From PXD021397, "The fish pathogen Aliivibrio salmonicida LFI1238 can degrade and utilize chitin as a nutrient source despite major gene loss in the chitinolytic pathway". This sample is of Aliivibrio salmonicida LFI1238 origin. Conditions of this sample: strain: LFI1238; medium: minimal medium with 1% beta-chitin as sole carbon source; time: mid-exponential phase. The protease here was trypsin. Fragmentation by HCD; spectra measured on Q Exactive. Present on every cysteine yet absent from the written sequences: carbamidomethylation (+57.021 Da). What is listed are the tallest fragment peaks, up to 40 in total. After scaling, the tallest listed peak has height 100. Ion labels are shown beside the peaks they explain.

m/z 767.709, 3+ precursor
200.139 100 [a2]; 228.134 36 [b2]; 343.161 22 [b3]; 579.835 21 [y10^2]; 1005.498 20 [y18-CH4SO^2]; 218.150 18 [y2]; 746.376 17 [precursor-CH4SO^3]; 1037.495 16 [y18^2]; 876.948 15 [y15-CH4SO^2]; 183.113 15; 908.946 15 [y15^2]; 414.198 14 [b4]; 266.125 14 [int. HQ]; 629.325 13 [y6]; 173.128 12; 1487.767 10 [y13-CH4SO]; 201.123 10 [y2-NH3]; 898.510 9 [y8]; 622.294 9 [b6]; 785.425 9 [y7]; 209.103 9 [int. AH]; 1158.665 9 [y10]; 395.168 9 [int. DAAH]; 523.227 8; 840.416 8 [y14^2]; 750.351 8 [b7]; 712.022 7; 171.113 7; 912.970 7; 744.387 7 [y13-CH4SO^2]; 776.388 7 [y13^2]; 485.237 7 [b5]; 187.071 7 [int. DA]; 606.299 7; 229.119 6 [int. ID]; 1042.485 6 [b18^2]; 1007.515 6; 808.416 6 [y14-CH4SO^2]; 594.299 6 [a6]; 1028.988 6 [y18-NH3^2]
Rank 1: NIDAAHQMM(+15.99)DFLLRPENAAK
Confidence in the match: low, 50%
Could also be: NIDAAHQM(+15.99)MDFLLRPENAAK [low, 45%]
Too few site-determining ions to place the modification firmly.
Species: Aliivibrio salmonicida